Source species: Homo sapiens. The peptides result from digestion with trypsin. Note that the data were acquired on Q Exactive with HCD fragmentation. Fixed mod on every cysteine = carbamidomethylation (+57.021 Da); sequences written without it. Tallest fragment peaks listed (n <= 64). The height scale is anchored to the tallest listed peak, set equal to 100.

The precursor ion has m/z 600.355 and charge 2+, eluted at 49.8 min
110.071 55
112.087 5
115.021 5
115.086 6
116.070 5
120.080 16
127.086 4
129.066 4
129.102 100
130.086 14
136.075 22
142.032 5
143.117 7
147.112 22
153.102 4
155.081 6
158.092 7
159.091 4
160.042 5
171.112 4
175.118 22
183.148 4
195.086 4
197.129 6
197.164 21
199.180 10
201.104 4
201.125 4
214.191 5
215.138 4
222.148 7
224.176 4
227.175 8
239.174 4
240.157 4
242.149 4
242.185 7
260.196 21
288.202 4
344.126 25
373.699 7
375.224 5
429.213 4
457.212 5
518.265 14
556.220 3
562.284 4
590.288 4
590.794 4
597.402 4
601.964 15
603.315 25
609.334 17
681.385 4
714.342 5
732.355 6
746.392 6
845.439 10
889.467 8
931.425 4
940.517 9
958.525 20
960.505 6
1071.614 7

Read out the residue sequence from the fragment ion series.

Converting the precursor at m/z 600.355 (2+) to neutral mass gives 1198.695 Da.

y ladder, starting at 19.018 for water plus a proton, read from the C-terminus:
y1 147.112: +128.094 = K
y2 260.196: +113.084 = L/I
y3 375.224: +115.028 = D
y5 603.315: +228.091 = a gap that could be M + P, or N + N
y6 732.355: +129.040 = E
y7 845.439: +113.084 = L/I
y8 958.525: +113.086 = L/I
y9 1071.614: +113.089 = L/I
Last y ion to whole peptide (MH+): 128.09 = K

b ladder from the N-terminus, baseline proton = 1.007:
b2 242.185: +241.178 = a gap that could be K + L/I
b? 597.402: +355.217 = residues not identified by this step
b? 940.517: +343.115 = residues not identified by this step
How far from the last b ion to MH+ minus water? 241.18 = a gap that could be K + L/I

Combined: KLLLE{228.091}DLK. These steps give only the mass of each gap. Mass does not tell L from I, so L stands for either.

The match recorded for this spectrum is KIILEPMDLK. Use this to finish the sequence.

228.091 = PM (calculated 228.093)
Total: 1198.700 Da calculated, 1198.695 Da from the precursor.

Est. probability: 0.99
Interpreted peaks:
y1-H2O	129.102
y1-NH3	130.086
y1	147.112
a2	214.191
b2-H2O	224.176
b2	242.185
y2	260.196
int PMD	344.126
y3	375.224
int PMDL	457.212
b5	597.402
y5	603.315
y6-H2O	714.342
y6	732.355
y7	845.439
b8	940.517
y8	958.525
y9	1071.614